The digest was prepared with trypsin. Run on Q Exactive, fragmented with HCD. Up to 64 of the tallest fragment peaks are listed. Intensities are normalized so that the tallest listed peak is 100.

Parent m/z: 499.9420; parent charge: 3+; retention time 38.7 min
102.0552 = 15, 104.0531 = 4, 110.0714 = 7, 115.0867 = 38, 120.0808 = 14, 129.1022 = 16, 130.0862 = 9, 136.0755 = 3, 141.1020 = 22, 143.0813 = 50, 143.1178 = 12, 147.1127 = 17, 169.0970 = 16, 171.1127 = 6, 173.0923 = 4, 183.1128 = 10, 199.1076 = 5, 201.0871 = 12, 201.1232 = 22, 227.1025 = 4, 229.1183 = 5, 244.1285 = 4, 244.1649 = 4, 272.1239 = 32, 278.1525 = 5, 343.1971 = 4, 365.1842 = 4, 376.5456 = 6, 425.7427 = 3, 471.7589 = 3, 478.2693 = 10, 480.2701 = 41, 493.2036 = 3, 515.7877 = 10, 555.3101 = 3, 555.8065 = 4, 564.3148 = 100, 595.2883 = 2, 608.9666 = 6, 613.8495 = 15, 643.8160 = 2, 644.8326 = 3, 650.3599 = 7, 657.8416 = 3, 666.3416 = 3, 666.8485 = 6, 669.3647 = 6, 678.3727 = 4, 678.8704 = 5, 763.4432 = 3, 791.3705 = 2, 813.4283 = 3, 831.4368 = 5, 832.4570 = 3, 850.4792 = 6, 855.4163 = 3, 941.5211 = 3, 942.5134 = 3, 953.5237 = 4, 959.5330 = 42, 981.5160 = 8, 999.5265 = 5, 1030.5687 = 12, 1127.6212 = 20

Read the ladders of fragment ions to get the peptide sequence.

Precursor at m/z 499.9420 and 3+, hence neutral mass 1496.804 Da.

y series, C-terminal residue first, counted from water plus a proton (19.018):
y1 147.1127: +128.0949 = K
y2 278.1525: +131.0398 = M
y3 365.1842: +87.0317 = S
y4 478.2693: +113.0851 = L/I
y(n) 959.5330: +481.2637 = residues not identified by this step
y(n) 1030.5687: +71.0357 = A
y(n) 1127.6212: +97.0525 = P
Whole peptide (MH+) minus the last y ion: 370.19 = residues not identified by this step

b-ion ladder, read starting at the N-terminus, from a single proton (1.007):
b2 143.0813: +142.0740 = a mass that would fit A + A
b3 272.1239: +129.0426 = E

Between the cleavages of b 272.1239 and y 1127.6212, by the precursor mass: 99.07 = V

The steps fix {142.0740}EVPA{481.2637}LSMK, where a mass stands for residues that they leave open. L stands for leucine or isoleucine, which have the same mass.

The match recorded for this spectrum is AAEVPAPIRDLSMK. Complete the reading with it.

- AA: calculated 142.074, observed 142.0740
- PIRD: calculated 481.265, observed 481.2637
Total: 1496.802 Da calculated, 1496.804 Da from the precursor.

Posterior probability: 99%
Fragment matches:
102.0552: imm E
104.0531: imm M
115.0867: a2
129.1022: y1-H2O
130.0862: y1-NH3
141.1020: PA-CO internal
143.0813: b2
147.1127: y1
169.0970: PA internal
173.0923: AE-CO internal
183.1128: LS-H2O internal
201.0871: AE internal
201.1232: LS internal
229.1183: EV internal
244.1285: a3
272.1239: b3
278.1525: y2
365.1842: y3
471.7589: y8-NH3++
478.2693: y4
480.2701: y8++
515.7877: y9++
555.3101: y10-H2O++
555.8065: y10-NH3++
564.3148: y10++
613.8495: y11++
650.3599: PAPIRD internal
669.3647: y12-H2O++
678.3727: y12++
678.8704: y12++ M+1
941.5211: y8-H2O
942.5134: y8-NH3
959.5330: y8
1030.5687: y9
1127.6212: y10